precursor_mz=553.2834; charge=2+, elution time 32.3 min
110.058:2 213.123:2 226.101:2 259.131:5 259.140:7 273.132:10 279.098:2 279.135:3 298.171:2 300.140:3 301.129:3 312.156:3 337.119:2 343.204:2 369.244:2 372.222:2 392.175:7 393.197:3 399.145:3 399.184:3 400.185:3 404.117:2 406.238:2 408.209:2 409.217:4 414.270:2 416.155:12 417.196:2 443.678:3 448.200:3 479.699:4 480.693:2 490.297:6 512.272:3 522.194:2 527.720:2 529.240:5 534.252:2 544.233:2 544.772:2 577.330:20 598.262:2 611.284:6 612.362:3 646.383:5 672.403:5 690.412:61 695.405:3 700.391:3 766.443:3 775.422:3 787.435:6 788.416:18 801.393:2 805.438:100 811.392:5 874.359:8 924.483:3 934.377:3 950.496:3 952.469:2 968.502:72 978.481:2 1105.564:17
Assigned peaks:
- y4, 490.297
- y5 +S, 577.330
- y6 +L, 690.412
- y7 +D, 805.438
- y8 +Y, 968.502
- b2 +HY, 301.129
- b3 +D, 416.155
- b4 +L, 529.240
- y2-NH3, 259.140
- y3-NH3, 372.222
- y6-H2O, 672.403
- y7-H2O, 787.435
- y7-NH3, 788.416
- y8-H2O, 950.496
- b5-H2O, 598.262
- a2, 273.132
- parent-NH3^2+, 544.772
- parent, 1105.564
- int(YD), 279.098
- int(DLST), 417.196
Peptide candidates:
  HYDLSTLTR - 0.99
Molecular formula: C48H76N14O16; Calculated monoisotopic mass: 1104.5564 Da; Error: -3.7 ppm; Matched intensity: 72%; Cleavages seen: 5 of 8; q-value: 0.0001; Precursor neutral mass: 1104.552 Da

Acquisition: Protease for the digest: trypsin. These spectra were measured on timsTOF Pro.